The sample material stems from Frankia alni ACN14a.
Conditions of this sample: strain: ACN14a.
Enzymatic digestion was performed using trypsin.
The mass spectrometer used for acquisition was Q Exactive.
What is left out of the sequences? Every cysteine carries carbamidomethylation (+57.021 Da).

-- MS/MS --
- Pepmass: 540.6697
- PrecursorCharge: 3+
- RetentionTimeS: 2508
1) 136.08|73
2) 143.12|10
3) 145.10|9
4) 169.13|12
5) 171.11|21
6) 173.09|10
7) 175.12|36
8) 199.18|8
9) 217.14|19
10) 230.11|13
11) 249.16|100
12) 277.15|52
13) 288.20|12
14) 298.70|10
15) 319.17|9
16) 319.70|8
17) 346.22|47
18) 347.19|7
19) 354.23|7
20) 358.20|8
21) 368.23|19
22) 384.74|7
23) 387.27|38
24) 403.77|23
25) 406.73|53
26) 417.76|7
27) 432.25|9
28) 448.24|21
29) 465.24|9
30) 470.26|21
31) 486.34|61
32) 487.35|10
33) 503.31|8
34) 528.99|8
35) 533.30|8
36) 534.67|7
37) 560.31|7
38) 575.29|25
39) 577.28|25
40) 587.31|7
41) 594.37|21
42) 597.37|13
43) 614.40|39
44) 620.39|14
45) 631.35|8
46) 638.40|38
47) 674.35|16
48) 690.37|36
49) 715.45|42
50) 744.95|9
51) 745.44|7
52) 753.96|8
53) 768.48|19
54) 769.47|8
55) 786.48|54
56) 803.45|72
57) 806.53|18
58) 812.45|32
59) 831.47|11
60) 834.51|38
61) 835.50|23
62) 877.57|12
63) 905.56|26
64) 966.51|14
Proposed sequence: LGLRPTPVATQVVLR [confident, 99%]
Precursor mass error: -0.6 ppm | Share of listed intensity explained: 40% | From protein: Adenylosuccinate lyase (purB, Q0RB98) | Location: 204-218 | Precursor neutral mass: 1618.987 Da | Order not fixed by the main ion series: L3-T6
Peak assignments:
* 486.34 = y4
* 786.48 = y7
* 715.45 = y6
* 614.40 = y5
* 387.27 = y3
* 638.40 = b6
* 834.51 = b8
* 175.12 = y1
* 905.56 = b9
* 171.11 = b2
* 368.23 = b7²⁺
* 768.48 = y7-H2O
* 806.53 = a8
* 620.39 = b6-H2O
* 597.37 = y5-NH3
* 288.20 = y2
* 877.57 = a9
* 143.12 = a2
* 744.95 = y14-H2O²⁺
* 319.70 = b6²⁺
* 753.96 = y14²⁺
* 417.76 = b8²⁺
* 384.74 = y7-H2O²⁺
* 534.67 = parent-H2O³⁺
* 745.44 = y14-NH3²⁺